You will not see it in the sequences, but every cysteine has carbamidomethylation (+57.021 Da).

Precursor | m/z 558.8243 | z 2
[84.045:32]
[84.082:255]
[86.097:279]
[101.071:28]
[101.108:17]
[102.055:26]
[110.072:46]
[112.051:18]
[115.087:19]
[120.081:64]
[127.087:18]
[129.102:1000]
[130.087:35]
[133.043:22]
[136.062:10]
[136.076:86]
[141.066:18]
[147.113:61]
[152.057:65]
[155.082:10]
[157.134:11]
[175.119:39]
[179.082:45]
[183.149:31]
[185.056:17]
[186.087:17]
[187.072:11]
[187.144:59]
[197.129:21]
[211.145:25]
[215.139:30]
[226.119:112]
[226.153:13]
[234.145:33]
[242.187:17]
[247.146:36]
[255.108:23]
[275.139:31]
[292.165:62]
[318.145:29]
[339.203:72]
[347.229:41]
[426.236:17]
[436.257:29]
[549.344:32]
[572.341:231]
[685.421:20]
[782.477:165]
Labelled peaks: 84.045 [immonium Q-NH3], 84.082 [immonium K-NH3], 86.097 [immonium L/I], 101.071 [immonium Q], 101.108 [immonium K], 129.102 [y1-H2O], 130.087 [y1-NH3], 136.076 [immonium Y], 147.113 [y1], 179.082 [a1], 234.145 [y2], 318.145 [b2-NH3], 339.203 [int. LPQ], 347.229 [y3], 426.236 [int. PQIS], 436.257 [int. PLPQ], 572.341 [y5], 685.421 [y6], 782.477 [y7]
Suggested sequence: [Carbamyl]-YKPLPQISK
Confidence: very strong
Alternatives: none close
Modifications: carbamylation on the N-terminus; Elemental formula: C52H85N13O14; Bond coverage: 6 of 8; From protein: Phosphatidylinositol-3-phosphatase SAC1 (SACM1L, Q9NTJ5); Protein positions: 272-280; Protein's organism: Homo sapiens; Order taken from the database: Y1-K2, P5-Q6

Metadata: Derived from Homo sapiens. Conditions of this sample: material: lung tissue; clinical group: adjacent non-tumor lung; method: label-free LC-MS/MS, Q Exactive, basic reversed-phase fractionation; fraction: bRPLC fraction 05. The proteins were cleaved with trypsin. Method used for fragmentation: HCD.